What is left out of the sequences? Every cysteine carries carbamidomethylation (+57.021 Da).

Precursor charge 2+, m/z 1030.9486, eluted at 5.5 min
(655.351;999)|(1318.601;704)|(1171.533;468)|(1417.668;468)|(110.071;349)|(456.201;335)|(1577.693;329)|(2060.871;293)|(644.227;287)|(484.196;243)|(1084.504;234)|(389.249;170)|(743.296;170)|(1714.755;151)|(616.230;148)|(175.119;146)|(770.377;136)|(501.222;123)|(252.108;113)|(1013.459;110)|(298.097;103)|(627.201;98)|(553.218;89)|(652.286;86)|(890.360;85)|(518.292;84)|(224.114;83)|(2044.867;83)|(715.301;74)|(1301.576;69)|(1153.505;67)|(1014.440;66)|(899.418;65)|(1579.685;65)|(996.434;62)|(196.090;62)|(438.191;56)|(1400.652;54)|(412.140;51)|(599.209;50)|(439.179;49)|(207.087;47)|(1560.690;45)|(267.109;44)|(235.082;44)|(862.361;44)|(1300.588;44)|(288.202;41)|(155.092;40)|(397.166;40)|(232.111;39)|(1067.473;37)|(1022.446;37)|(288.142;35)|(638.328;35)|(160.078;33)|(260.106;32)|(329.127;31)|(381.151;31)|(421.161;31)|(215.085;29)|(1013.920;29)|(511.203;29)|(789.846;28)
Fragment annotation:
- 175.119: y1 +R
- 288.202: y2 +I
- 389.249: y3 +T
- 518.292: y4 +E
- 655.351: y5 +H
- 770.377: y6 +D
- 899.418: y7 +E
- 1013.459: y8 +N
- 1084.504: y9 +A
- 1171.533: y10 +S
- 1318.601: y11 +F
- 1417.668: y12 +V
- 1577.693: y13 +C
- 1714.755: y14 +H
- 484.196: b4
- 644.227: b5 +C
- 743.296: b6 +V
- 890.360: b7 +F
- 638.328: y5-NH3
- 996.434: y8-NH3
- 1067.473: y9-NH3
- 1300.588: y11-H2O
- 1301.576: y11-NH3
- 1400.652: y12-NH3
- 215.085: b2-H2O
- 329.127: b3-H2O
- 627.201: b5-NH3
- 456.201: a4
- 616.230: a5
- 715.301: a6
- 224.114: NH-CO internal
- 232.111: CV-CO internal
- 252.108: NH internal
- 260.106: CV internal
- 267.109: HE internal
- 298.097: HC internal
- 397.166: HCV internal
- 412.140: NHC internal
- 110.071: Imm-H
Putative peptide: MTNHCVFSANEDHETIR, probability 99%
Elemental formula: C84H129N27O30S2
Calculated mass: 2059.8840 Da
Precursor error: -0.7 ppm
Intensity explained: 81%
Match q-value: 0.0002
Measured neutral mass: 2059.883 Da
Order not fixed by the main ion series: M1-N3

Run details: enzyme=trypsin. Instrument used: Orbitrap Fusion Lumos.